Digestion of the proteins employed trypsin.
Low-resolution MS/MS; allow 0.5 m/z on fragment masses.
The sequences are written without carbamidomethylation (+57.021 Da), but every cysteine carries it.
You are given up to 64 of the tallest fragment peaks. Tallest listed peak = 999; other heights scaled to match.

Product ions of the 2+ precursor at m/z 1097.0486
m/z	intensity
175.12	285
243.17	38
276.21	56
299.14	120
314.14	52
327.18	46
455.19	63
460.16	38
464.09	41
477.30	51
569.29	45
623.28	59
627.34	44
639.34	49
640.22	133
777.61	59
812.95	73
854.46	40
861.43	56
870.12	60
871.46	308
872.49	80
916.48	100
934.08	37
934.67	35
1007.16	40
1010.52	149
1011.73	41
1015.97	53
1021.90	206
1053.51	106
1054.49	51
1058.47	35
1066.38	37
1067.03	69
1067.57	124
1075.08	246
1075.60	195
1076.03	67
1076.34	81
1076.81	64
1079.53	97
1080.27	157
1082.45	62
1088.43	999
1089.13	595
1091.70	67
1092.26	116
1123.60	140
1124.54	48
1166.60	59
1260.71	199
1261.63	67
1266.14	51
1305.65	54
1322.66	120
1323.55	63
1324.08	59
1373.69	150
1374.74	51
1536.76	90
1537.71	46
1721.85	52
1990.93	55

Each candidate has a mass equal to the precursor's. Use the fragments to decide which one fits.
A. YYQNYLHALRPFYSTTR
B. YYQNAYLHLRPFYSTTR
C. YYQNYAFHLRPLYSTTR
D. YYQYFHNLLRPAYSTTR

B

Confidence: firm, 99%
Annotated peaks:
175.12	y1
276.21	y2
299.14	a2
327.18	b2
455.19	b3
569.29	b4
623.28	b5-NH3
627.34	y5
639.34	y10++
640.22	b5
777.61	y12++
812.95	y13++
854.46	y7-NH3
870.12	y14++
871.46	y7
872.49	y7 isotope
916.48	b7
934.08	y15++
1010.52	y8-NH3
1053.51	b8
1054.49	b8 isotope
1088.43	prec-H2O++
1123.60	y9-NH3
1124.54	y9-NH3 isotope
1166.60	b9
1260.71	y10-NH3
1261.63	y10-NH3 isotope
1305.65	b10-NH3
1322.66	b10
1323.55	b10 isotope
1373.69	y11-NH3
1374.74	y11-NH3 isotope
1536.76	y12-NH3
1537.71	y12-NH3 isotope
1721.85	y14-NH3
1990.93	a16